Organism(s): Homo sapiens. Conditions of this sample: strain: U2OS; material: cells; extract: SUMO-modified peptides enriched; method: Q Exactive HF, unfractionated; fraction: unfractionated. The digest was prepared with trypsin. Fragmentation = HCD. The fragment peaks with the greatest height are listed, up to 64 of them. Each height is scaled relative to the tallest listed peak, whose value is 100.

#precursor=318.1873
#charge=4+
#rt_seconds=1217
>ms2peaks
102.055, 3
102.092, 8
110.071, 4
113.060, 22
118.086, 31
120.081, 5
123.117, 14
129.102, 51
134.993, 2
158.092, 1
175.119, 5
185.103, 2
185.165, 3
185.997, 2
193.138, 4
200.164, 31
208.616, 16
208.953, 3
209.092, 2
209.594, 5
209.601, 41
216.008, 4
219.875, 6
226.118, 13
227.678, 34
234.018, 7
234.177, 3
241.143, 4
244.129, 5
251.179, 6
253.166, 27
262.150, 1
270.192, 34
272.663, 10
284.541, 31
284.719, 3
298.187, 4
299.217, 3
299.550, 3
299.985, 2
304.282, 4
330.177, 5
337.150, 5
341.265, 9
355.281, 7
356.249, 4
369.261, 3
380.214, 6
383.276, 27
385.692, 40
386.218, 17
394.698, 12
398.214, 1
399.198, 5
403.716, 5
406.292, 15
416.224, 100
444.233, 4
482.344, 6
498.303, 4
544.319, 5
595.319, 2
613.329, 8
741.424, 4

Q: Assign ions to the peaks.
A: 175.119 is y1 | 262.150 is y2 | 416.224 is y4 | 208.616 is y4(2+) | 544.319 is y5 | 272.663 is y5(2+) | 330.177 is y6(2+) | 394.698 is y7(2+) | 444.233 is y8(2+) | 386.218 is y10(3+) | 270.192 is b2 | 383.276 is b3 | 482.344 is b4 | 158.092 is y1-NH3 | 398.214 is y4-H2O | 399.198 is y4-NH3 | 385.692 is y7-H2O(2+) | 253.166 is b2-NH3 | 355.281 is a3 | 244.129 is DK internal | 369.261 is RLV internal | 498.303 is RLVE internal | 102.055 is immonium E

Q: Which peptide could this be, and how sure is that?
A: IRLVEDKPGSR, 99%

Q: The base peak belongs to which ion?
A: Peak m/z 416.224 -> y4: the last 4 residues (PGSR), charge 1+.